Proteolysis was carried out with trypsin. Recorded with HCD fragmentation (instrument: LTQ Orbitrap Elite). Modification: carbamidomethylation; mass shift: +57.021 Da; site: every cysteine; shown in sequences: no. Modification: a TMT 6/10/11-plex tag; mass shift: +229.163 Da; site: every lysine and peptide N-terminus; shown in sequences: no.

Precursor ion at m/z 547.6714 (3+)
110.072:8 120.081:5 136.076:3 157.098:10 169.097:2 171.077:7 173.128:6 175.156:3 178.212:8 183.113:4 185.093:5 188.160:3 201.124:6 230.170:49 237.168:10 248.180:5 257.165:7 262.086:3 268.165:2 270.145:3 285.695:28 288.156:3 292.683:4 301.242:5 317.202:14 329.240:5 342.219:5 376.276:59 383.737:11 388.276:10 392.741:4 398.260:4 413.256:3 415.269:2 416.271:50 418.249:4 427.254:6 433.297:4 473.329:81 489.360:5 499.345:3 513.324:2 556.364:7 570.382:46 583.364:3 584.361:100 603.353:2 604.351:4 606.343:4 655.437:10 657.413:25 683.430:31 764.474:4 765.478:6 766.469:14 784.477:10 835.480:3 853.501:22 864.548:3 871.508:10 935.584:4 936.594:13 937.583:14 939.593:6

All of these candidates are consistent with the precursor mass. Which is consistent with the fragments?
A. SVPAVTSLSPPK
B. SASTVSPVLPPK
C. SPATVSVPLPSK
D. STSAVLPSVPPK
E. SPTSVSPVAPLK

A

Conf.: confident, 99%
Peak labels:
ion	m/z
y1	376.276
y2	473.329
y2^2+	237.168
y3	570.382
y3^2+	285.695
y4	657.413
b1	317.202
b2	416.271
b3	513.324
b4	584.361
b5	683.430
b6	784.477
b7	871.508
b2-H2O	398.260
b6-H2O	766.469
b7-H2O	853.501
a2	388.276
a4	556.364
a5	655.437
internal SP-CO	157.098
internal PA	169.097
internal VT-CO	173.128
internal VT-H2O	183.113
internal SP	185.093
internal VT	201.124
internal VPA	268.165
internal VTS-H2O	270.145
internal VTS	288.156
whole tag	230.170